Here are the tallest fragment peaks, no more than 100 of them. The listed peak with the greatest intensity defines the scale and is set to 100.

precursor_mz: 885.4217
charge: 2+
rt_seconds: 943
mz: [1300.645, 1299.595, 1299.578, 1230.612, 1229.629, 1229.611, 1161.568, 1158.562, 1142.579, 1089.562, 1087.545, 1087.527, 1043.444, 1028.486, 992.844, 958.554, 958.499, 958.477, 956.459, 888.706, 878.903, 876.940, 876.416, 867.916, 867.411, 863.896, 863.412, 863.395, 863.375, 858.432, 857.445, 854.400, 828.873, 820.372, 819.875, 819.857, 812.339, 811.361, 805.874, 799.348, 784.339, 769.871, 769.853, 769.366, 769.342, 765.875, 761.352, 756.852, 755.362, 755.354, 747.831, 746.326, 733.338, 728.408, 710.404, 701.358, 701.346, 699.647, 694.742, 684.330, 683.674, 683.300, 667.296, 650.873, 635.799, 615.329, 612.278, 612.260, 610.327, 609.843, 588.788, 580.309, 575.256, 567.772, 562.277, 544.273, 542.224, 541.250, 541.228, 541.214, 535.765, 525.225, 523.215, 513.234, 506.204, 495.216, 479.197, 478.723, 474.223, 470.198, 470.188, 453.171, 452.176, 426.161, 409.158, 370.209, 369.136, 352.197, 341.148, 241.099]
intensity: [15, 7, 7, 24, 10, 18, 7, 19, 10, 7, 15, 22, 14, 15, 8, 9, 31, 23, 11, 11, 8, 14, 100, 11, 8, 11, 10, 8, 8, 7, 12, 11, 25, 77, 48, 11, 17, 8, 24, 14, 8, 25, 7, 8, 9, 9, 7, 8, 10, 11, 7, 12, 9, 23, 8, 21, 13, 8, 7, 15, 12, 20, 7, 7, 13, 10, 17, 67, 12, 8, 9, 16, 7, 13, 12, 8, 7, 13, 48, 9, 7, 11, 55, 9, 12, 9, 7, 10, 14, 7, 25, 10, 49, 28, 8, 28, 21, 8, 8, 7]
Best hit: [-17.0265]-QQETAAAETETRTHTL - 99%
Modified residues: cyclisation to pyroglutamate on the N-terminus
Formula: C72H116N22O30
Monoisotopic mass: 1768.8228 Da
Backbone bonds with an ion: 13 of 15
Protein: Neurosecretory protein VGF (Vgf, Q0VGU4)
Position in protein: 180-195
Organism: Mus musculus
Measured neutral mass: 1768.829 Da
Order not shown by the fragments: Q1-Q2, T11-R12
Matched peaks: p-H2O 2+ 876.416, b15 2+ M+1 820.372, b6 612.260, b5-H2O 523.215, b4-H2O 452.176, b15 2+ 819.875, b5 541.228, y8 958.499, y3 370.209, b4 470.188, y11 M+1 1230.612, y6 728.408, b3 369.136, b7 683.300, y10 1158.562, y11 1229.611, b8 812.339, y12 1300.645, y9 1087.545, y13 2+ 701.346, y7 857.445, y5-NH3 610.327, b14 2+ 769.342, y14 2+ 765.875, y3-H2O 352.197, a3 341.148, b15-NH3 2+ 811.361, y6-H2O 710.404, y9 2+ 544.273, b12 1299.578, y9-NH3 2+ 535.765

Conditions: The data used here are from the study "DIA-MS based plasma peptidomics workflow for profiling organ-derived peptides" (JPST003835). Sample from Mus musculus. Sample details: material: cerebellum; extract: endogenous peptide extract. Protease digestion: not performed. Instrument: timsTOF HT.